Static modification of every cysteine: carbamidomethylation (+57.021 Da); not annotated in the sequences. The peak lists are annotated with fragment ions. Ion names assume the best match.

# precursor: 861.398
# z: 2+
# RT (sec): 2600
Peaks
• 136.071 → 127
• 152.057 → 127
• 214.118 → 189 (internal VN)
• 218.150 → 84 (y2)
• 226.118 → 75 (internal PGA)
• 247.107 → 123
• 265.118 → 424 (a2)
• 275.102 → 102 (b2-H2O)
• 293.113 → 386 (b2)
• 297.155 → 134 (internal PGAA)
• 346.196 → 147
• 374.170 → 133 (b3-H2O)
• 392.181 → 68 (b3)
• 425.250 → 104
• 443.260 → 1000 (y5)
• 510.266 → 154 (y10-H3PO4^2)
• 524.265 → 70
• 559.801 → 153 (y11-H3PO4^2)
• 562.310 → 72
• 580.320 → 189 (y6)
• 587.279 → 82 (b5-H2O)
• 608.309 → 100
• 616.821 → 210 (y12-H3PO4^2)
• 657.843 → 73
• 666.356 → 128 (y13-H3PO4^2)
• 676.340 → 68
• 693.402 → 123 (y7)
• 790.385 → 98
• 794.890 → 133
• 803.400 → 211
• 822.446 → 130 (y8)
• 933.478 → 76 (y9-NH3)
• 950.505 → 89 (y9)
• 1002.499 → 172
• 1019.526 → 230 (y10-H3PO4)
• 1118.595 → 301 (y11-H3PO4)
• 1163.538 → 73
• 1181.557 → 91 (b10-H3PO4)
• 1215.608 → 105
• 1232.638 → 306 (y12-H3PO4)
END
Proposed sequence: EYVNVS[Phospho]QELHPGAAK
Estimated confidence: high, 99%
Competing matches: none found
Molecular formula: C72H113N20O27P; Calculated mass: 1720.7822 Da; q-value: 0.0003; Protein match: Linker for activation of T-cells family member 1 (LAT, O43561); Taxon: Homo sapiens; Observed mass: 1720.781 Da; Order not shown by the fragments: E1-Y2, N4-S6, P11-A13, A14-K15

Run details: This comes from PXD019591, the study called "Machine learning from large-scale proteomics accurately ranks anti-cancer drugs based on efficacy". The origin of the sample is Homo sapiens. Sample details: material: cancer cell line. The protein sample was treated with trypsin for digestion. Recorded on Q Exactive Plus.